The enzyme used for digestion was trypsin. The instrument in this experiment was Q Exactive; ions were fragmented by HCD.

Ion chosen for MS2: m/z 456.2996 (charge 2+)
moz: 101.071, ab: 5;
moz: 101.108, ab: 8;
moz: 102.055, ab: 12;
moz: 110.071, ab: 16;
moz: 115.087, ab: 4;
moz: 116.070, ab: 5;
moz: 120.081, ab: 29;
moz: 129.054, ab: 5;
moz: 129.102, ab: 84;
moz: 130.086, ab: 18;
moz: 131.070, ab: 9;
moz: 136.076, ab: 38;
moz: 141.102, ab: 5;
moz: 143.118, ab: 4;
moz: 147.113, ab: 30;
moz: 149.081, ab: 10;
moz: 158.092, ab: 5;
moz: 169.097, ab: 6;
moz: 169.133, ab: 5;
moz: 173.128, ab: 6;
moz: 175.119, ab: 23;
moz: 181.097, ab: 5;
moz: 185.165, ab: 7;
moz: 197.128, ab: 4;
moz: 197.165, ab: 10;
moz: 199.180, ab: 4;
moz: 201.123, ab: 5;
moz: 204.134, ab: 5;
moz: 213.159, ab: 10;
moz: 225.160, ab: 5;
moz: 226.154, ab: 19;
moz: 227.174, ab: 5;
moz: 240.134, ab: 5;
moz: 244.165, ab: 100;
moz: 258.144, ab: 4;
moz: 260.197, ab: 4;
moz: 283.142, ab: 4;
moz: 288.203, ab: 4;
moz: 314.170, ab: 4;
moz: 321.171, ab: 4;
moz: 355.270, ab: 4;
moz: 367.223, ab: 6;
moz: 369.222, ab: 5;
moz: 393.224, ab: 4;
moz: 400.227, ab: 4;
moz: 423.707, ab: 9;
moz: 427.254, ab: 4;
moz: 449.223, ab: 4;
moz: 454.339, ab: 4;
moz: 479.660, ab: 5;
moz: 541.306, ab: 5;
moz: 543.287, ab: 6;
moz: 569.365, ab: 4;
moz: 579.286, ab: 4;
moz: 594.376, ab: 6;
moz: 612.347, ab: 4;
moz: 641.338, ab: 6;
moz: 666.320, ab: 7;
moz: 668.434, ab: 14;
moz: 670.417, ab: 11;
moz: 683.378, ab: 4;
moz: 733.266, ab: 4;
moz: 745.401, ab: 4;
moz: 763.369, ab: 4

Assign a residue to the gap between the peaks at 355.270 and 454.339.
Delta = 99.069; match: valine (V) (residue mass 99.068).

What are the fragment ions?
y1 +K at 147.113, y2 +P at 244.165, y6 at 670.417, b3 +KLL at 355.270, b4 +V at 454.339, b6 +VD at 668.434, y1-H2O at 129.102, y1-NH3 at 130.086, y2-H2O at 226.154, b2-NH3 at 225.160, a1 at 101.108, internal VVD at 314.170, internal LVVD at 427.254

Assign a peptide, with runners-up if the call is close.
KLLVVDPK (almost certain)